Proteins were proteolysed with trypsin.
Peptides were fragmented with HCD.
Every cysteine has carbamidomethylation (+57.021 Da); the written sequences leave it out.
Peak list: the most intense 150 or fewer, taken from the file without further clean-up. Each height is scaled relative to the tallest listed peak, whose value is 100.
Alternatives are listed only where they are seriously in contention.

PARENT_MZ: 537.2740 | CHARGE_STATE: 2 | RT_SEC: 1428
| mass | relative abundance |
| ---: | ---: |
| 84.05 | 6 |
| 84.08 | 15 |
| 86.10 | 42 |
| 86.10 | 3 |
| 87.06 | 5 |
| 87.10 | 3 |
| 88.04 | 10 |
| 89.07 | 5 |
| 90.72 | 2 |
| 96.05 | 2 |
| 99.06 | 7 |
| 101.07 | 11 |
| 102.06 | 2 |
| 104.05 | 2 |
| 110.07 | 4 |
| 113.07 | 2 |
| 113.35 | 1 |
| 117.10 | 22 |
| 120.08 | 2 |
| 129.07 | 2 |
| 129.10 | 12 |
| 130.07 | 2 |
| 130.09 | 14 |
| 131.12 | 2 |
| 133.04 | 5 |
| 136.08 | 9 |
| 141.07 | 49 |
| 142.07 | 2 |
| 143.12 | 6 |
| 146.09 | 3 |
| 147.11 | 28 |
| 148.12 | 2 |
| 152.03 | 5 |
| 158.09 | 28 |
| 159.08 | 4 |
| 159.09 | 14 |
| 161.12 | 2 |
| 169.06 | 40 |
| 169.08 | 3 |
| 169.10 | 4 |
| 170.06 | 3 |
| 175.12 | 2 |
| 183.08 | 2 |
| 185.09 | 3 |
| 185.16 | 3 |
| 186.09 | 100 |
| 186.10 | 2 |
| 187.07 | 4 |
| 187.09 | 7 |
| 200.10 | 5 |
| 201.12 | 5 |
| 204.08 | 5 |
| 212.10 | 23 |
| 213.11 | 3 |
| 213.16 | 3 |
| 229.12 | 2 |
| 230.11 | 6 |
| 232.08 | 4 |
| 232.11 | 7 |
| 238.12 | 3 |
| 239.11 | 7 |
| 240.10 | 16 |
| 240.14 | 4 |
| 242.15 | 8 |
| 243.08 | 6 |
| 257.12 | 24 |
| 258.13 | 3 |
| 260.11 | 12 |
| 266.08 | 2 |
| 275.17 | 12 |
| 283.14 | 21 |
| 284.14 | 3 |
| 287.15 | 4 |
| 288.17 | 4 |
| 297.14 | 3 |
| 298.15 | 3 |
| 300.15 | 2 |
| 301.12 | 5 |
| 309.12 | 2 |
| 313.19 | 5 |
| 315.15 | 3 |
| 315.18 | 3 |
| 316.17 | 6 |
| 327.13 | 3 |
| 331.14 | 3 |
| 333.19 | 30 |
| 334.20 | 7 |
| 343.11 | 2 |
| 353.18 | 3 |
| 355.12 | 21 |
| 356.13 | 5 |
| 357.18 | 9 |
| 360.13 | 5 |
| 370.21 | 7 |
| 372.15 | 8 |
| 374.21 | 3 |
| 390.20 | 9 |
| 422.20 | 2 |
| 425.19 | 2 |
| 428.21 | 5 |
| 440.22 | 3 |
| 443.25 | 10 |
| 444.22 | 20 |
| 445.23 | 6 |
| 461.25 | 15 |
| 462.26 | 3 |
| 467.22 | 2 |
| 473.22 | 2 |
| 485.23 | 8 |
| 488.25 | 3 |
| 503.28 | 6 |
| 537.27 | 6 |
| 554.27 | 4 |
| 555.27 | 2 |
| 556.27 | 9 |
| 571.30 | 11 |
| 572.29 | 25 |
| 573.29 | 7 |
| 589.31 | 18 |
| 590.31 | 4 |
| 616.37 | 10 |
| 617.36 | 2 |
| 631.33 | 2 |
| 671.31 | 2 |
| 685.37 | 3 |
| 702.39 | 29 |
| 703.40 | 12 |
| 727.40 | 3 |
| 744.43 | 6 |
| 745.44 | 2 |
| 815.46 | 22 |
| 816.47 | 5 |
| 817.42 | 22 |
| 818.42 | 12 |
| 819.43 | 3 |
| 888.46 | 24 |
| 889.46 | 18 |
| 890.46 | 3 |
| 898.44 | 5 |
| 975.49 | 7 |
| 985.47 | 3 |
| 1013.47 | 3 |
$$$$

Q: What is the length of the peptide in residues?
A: 9 residues.

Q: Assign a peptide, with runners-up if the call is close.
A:
- ANADIQQWK (0.99)

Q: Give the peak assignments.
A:
84.05: imm. Q-NH3
84.08: imm. K-NH3
86.10: imm. L/I
87.06: imm. N
87.10: imm. L/I iso1
88.04: imm. D
101.07: imm. Q
129.10: y1-H2O
130.09: y1-NH3
147.11: y1
148.12: y1 iso1
158.09: a2
159.08: internal AD-CO
159.09: imm. W
169.06: b2-NH3
170.06: b2-NH3 iso1
186.09: b2
187.07: internal AD
187.09: b2 iso1
201.12: internal DI-CO
229.12: internal DI
239.11: b3-H2O
240.10: b3-NH3
242.15: internal IQ
257.12: b3
258.13: b3 iso1
287.15: internal QW-CO
300.15: internal ADI
301.12: internal NAD
315.15: internal QW
315.18: y2-H2O
316.17: y2-NH3
333.19: y2
334.20: y2 iso1
355.12: b4-NH3
356.13: b4-NH3 iso1
357.18: internal DIQ
370.21: internal IQQ
372.15: b4
428.21: internal ADIQ
444.22: y3-NH3
461.25: y3
462.26: y3 iso1
467.22: b5-H2O
485.23: b5
537.27: precursor++
571.30: y4-H2O
572.29: y4-NH3
573.29: y4-NH3 iso1
589.31: y4
590.31: y4 iso1
685.37: y5-NH3
702.39: y5
703.40: y5 iso1
817.42: y6
818.42: y6 iso1
819.43: y6 iso2
888.46: y7
889.46: y7 iso1
890.46: y7 iso2
985.47: y8-NH3
Likely interfering peptide: VCAQLIDGAK (2+), giving b2 260.11, y3 275.17, b3 331.14, y4 390.20, y5 503.28, y6 616.37, y7 744.43, y8 815.46